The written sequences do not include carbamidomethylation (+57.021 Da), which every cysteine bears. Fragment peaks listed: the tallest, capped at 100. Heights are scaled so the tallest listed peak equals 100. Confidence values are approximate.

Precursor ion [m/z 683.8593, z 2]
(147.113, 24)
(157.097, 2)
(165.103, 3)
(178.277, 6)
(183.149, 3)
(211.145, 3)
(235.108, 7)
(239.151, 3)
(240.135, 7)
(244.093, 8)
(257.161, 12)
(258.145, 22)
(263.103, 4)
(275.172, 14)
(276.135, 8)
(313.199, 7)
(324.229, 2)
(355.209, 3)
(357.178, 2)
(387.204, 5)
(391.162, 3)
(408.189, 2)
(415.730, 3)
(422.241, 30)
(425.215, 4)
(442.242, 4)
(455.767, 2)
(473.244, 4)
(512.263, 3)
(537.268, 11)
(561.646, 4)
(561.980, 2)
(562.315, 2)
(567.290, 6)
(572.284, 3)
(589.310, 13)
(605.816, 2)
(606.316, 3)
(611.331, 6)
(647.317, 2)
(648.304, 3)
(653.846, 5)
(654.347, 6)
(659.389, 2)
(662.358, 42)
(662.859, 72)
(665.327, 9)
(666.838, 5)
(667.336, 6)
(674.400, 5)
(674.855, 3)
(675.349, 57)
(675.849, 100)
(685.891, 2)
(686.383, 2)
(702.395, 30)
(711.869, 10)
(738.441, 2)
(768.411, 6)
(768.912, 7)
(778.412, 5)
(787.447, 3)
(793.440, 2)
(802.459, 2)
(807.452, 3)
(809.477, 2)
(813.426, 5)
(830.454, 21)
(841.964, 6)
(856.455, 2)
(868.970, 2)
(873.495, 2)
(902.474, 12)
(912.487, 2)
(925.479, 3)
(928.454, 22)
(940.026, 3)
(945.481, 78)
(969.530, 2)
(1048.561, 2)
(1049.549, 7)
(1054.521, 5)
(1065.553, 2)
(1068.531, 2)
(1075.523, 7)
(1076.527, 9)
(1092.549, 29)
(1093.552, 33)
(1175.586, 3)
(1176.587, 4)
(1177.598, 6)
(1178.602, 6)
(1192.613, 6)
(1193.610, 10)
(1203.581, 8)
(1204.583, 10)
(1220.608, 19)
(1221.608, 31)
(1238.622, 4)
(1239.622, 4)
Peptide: (carb)-IREFIQDFQK [highly likely, 85%]
Formula: C62H95N17O18
Calculated monoisotopic mass: 1365.7041 Da
Precursor mass error: -0.0 ppm
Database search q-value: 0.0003
Assignments:
945.481,b7
675.349,precursor-NH3 2+
1093.552,b8 13C
422.241,y3
702.395,b5
1092.549,b8
147.113,y1
258.145,y2-NH3
928.454,b7-NH3
830.454,b6
1220.608,b9
275.172,y2
589.310,b4
257.161,y2-H2O
537.268,y4
1204.583,b9-NH3 13C
665.327,y5
1076.527,b8-NH3 13C
276.135,internal FQ
244.093,internal QD
1203.581,b9-NH3
1075.523,b8-NH3
235.108,internal DF-CO
313.199,b2
1192.613,y9-H2O
674.400,a5
813.426,b6-NH3
778.412,y6
1054.521,y8
425.215,b3-NH3
473.244,b7 2+
263.103,internal DF
442.242,b3
391.162,internal QDF
925.479,y7
648.304,y5-NH3
606.316,y9 2+ 13C
415.730,b6 2+
674.855,precursor-H2O 2+
572.284,b4-NH3
605.816,y9 2+
357.178,internal IQD
802.459,a6
647.317,y5-H2O
157.097,b1

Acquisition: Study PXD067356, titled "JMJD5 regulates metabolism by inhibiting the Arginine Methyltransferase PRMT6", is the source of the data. The study's record names Homo sapiens and Mus musculus. Sample conditions: genotype: JMJD5 catalytically dead mutant. The peptides come from proteins digested with trypsin. Spectra were acquired by HCD fragmentation; the instrument was Orbitrap Fusion Lumos.